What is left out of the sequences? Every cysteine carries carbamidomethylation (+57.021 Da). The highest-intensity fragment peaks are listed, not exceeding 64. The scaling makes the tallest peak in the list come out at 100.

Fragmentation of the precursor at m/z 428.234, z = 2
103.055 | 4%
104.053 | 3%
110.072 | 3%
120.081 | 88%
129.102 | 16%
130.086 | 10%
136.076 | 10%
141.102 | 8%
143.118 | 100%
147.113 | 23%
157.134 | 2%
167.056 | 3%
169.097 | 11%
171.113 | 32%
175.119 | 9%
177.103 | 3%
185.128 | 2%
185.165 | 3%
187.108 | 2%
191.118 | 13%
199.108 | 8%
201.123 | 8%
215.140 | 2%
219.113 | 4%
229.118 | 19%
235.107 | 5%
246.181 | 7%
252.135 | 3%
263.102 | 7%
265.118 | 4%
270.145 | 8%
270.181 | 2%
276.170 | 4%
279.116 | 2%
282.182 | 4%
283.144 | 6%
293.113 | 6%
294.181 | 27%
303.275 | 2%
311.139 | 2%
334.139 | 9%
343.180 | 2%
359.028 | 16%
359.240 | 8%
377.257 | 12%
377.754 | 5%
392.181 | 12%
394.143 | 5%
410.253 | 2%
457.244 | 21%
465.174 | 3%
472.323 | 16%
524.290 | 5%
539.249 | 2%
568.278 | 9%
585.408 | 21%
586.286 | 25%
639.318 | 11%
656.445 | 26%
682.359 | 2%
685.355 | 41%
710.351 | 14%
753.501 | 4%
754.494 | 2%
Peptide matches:
1. GLVEYFK - 0.98
Modifications: none | Chemical formula: C42H62N8O11 | Bonds covered: 5 of 6 | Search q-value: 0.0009 | Protein match: Atlastin-1 (ATL1, Q8WXF7) | Taxon: Homo sapiens | Precursor neutral mass: 854.453 Da | Stretches of unproven order: G1-L2
Annotation:
143.118 → a2
120.081 → immonium F
685.355 → y5
171.113 → b2
294.181 → y2
586.286 → y4
147.113 → y1
457.244 → y3
229.118 → internal VE
129.102 → y1-H2O
392.181 → internal VEY
130.086 → y1-NH3
136.076 → immonium Y
568.278 → y4-H2O
201.123 → internal VE-CO
293.113 → internal EY
283.144 → internal YF-CO
276.170 → y2-H2O
265.118 → internal EY-CO
270.181 → b3
311.139 → internal YF
343.180 → y5²⁺
539.249 → internal VEYF
Looks chimeric with: TPALIALR, 2+, precursor 427.78. Ions: y1 175.119, b2 199.108, b3 270.145, y3 359.240, y4 472.323, y5 585.408, y6 656.445, y7 753.501

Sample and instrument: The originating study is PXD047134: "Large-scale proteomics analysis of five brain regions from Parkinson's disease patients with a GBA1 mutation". Organism of origin: Homo sapiens. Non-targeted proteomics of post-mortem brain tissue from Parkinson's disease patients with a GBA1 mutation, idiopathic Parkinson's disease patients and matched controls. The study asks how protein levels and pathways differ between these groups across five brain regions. Recorded for this sample: material: brain tissue; clinical group: idiopathic Parkinson's disease. enzyme=trypsin. MS/MS on Q Exactive HF, fragmentation by HCD.